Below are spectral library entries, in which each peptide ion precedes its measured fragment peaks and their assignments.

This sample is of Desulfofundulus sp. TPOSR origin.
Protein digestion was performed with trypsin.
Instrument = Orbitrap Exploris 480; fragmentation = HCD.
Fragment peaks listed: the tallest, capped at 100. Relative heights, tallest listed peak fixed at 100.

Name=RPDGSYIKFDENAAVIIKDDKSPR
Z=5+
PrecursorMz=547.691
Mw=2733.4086
peak_mz Intensity Ion
101.072 9
102.055 11 E immonium
104.053 10
110.072 10
120.081 13 F immonium
129.103 63
136.076 14 Y immonium
143.119 11 internal AV-CO
147.114 5
157.098 5
169.135 4
171.114 7 internal AV
175.120 5 y1
185.166 16 internal VI-CO
197.130 5
199.181 13 internal II-CO
203.122 4
213.161 11 internal VI
227.177 4 internal II
242.188 6 internal IK
272.173 7 y2
284.198 5 internal AVI
285.158 8
301.667 19 y5²⁺
357.879 7 y9³⁺
359.207 16 y3
369.191 5 b3
384.226 4
388.257 4
390.898 10 y10³⁺
391.242 4
414.582 6 y11³⁺
414.715 6 y7-NH3²⁺
423.229 37 y7²⁺
425.222 9
450.770 7
479.771 67 y8²⁺
487.309 13
498.910 5
500.301 4
501.348 8
513.241 13 b5
515.266 4
520.245 4 internal KFDE
532.000 5
536.314 90 y9²⁺
544.483 5
557.271 7
557.816 8
581.289 4 b10-H2O²⁺
585.849 100 y10²⁺
590.300 24 b10²⁺
591.314 4
600.327 6
602.332 9 y5
612.786 10
613.286 11
621.367 49 y11²⁺
640.354 5
645.813 4 b11-H2O²⁺
646.319 5 b11-H2O²⁺ isotope
653.321 9
654.815 33 b11²⁺
656.886 9 y12²⁺
660.313 5
665.359 7
676.306 22 b6
688.303 5
702.369 6
703.324 23 b12-NH3²⁺
704.370 25
705.365 5
708.369 5
711.839 46 b12²⁺
712.034 5
717.355 35 y6
730.342 5
733.352 7
733.863 5
738.360 5 b13-H2O²⁺
738.847 16 b13-NH3²⁺
747.357 26 b13²⁺
752.386 5
760.360 9
760.901 10
761.400 19 a7
765.370 4
773.924 8
774.359 16 b14-NH3²⁺
782.874 8 b14²⁺
783.375 12 b14²⁺ isotope
789.393 58 b7
806.411 8
827.426 5
832.427 5
845.451 38 y7
847.447 5
849.439 17
917.490 6 b8
958.534 17 y8
END
Estimated confidence: 99%

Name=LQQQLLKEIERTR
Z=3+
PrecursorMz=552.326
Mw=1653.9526
peak_mz Intensity Ion
101.072 6 Q immonium
101.730 2
102.055 4 E immonium
104.054 3
110.072 8
112.088 2 R-NH3 immonium
115.087 4
120.081 8
129.103 22
130.087 2
131.118 21
136.076 18
143.118 7
147.113 2
149.278 2
171.114 6
173.130 3
175.120 16 y1
186.089 3
199.144 3
201.125 2
208.098 4
225.124 8 b2-NH3
228.136 3
240.098 4
242.152 19 b2
242.183 4
257.126 5 internal QQ
272.175 2
276.167 3 y2
299.139 4
322.188 5
337.702 4 y5²⁺
347.215 2
360.327 2
383.232 6
384.230 4
432.268 3 y3
465.943 6
466.273 16 y7²⁺
495.268 3
502.952 6
503.285 8
508.630 19
508.958 41
514.631 10 y12³⁺
522.816 13 y8²⁺
540.641 10
540.981 12
543.297 3 y4-H2O
543.801 3
546.300 3
546.652 5 p-NH3³⁺
579.357 16 y9²⁺
587.321 4
634.384 4 y10-H2O²⁺
634.876 8 y10-NH3²⁺
643.384 27 y10²⁺
673.394 4
689.894 4
690.402 5 b11²⁺
693.341 3
698.416 11 y11-H2O²⁺
698.906 30 y11-NH3²⁺
707.415 100 y11²⁺
707.572 5
716.382 3
723.374 3
730.430 3
741.402 3
753.916 3
754.415 7
761.440 4
762.930 19 y12-NH3²⁺
763.951 4
764.367 5
771.443 20 y12²⁺
776.438 5
806.392 3
810.756 4
818.406 3
831.412 5
836.435 4
862.487 5
934.488 4
END
Estimated confidence: 99%

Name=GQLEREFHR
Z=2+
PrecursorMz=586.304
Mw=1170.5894
peak_mz Intensity Ion
101.438 1
110.072 7 H immonium
112.088 5 R-NH3 immonium
113.071 3
115.087 4
116.071 2
129.066 2
129.103 4
130.098 2
157.110 5 y1-H2O
158.093 4 a2
169.062 6 b2-NH3
175.103 2
175.120 98 y1
186.088 20 b2
215.140 3
215.696 2
252.146 4
254.154 2
260.233 2
299.171 2 b3
312.181 5 y2
341.184 5
372.700 12 y5²⁺
382.210 2
399.236 3 internal LER
412.590 2
420.101 4
440.251 5
456.287 5
459.245 9 y3
464.797 13
469.274 2
470.222 2
476.251 2
485.250 9 y7-NH3²⁺
498.820 2
499.247 4 b8²⁺
507.317 9
507.814 51
520.313 2
540.772 2
541.276 2
546.840 4
555.349 4
555.847 54
556.778 3
556.865 3
564.853 24
568.344 7
568.788 6
569.286 17
569.779 4
576.858 59
577.355 100
577.790 28 p-NH3²⁺
578.279 17
584.318 5 b5
588.290 5 y4
603.322 9
642.367 5
668.845 2
685.365 4 a6
713.358 8 b6
727.366 6 y5-NH3
749.356 2
755.492 2
772.495 4
809.495 2
813.399 3
832.433 4 a7
840.502 3
856.412 11 y6-NH3
860.417 8 b7
861.432 2
866.593 2
926.495 2
953.523 3
954.584 18
969.495 22 y7-NH3
979.580 3
995.585 5
996.604 30
997.468 38
1014.569 4
1015.499 8
END
Estimated confidence: 99%